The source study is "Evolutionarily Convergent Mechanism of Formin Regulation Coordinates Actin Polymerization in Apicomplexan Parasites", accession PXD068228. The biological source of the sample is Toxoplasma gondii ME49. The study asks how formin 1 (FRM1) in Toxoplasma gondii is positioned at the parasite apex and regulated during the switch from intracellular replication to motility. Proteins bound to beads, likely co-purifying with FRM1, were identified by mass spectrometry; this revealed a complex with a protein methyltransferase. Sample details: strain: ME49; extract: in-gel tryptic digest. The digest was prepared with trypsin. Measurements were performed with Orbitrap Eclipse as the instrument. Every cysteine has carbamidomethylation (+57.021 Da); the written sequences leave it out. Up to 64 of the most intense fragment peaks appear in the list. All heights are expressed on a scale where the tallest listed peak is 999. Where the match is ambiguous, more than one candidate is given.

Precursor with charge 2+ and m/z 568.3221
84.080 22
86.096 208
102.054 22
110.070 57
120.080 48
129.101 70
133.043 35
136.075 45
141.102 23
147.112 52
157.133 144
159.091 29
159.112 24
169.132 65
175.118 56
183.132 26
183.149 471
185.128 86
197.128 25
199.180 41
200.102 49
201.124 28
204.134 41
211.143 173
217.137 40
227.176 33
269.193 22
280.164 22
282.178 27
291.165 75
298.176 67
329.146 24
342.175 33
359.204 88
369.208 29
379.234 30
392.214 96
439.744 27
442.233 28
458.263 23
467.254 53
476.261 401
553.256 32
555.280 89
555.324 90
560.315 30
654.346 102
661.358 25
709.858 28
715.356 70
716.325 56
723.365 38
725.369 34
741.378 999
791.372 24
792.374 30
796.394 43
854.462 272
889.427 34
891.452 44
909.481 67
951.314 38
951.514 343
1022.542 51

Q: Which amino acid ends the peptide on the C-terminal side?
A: K (lysine).

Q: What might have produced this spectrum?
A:
- IAPISVYTSGK: 99%

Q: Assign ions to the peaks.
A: {"84.080": "imm(K-NH3)", "86.096": "imm(L/I)", "129.101": "y1-H2O", "136.075": "imm(Y)", "147.112": "y1", "157.133": "a2", "183.149": "int. PI-CO", "185.128": "b2", "201.124": "int. IS", "204.134": "y2", "211.143": "int. PI", "280.164": "int. PIS-H2O", "282.178": "b3", "291.165": "y3", "298.176": "int. PIS", "392.214": "y4", "467.254": "y9-H2O++", "476.261": "y9++", "555.280": "y5", "654.346": "y6", "661.358": "int. PISVYT", "723.365": "y7-H2O", "741.378": "y7", "854.462": "y8", "951.514": "y9", "1022.542": "y10"}
Looks chimeric with: AQELATQMDCPVPSR/3 at m/z 568.27, with y1 175.118, b2 200.102, b3 329.146, y3 359.204, y5 555.324, y6 715.356